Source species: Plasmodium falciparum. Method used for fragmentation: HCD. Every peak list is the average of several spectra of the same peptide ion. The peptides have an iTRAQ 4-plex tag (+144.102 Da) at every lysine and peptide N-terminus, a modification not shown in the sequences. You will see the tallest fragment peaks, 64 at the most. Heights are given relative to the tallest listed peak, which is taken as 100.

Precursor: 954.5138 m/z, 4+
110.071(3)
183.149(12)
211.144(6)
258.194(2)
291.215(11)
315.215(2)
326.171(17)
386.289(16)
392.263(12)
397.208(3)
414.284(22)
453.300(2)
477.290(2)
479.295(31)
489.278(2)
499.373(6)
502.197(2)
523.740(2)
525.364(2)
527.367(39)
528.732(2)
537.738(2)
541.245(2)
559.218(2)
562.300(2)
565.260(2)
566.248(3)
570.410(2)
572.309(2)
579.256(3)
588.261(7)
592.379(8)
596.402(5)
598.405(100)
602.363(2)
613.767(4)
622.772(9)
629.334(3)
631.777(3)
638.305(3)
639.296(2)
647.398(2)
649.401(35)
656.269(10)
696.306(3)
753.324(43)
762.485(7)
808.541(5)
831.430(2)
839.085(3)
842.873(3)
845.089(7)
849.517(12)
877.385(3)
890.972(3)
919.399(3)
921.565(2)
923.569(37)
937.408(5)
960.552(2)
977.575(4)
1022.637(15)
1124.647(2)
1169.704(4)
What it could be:
#1 LGVIAPIDVFIPPGPTGMDPSHTSFFQSLGISTK: 0.99
Theoretical neutral mass: 3814.0259 Da | Matched intensity: 75%
Fragment annotation: 110.07 Imm-H, 183.15 int. PI-CO, 211.14 int. PI, 258.19 b1, 291.22 y1, 315.22 b2, 326.17 int. PID, 386.29 a3, 392.26 y2, 397.21 int. APID, 414.28 b3, 479.30 y3, 499.37 a4, 502.20 int. PTGMD, 527.37 b4, 541.25 int. PGPTGM, 570.41 a5, 572.31 int. PIDVF, 592.38 y4, 598.41 b5, 649.40 y5, 762.49 y6, 808.54 b7, 845.09 y23 3+, 849.52 y7, 890.97 y15 2+, 923.57 b8, 960.55 y8-NH3, 977.58 y8, 1022.64 b9, 1124.65 y9, 1169.70 b10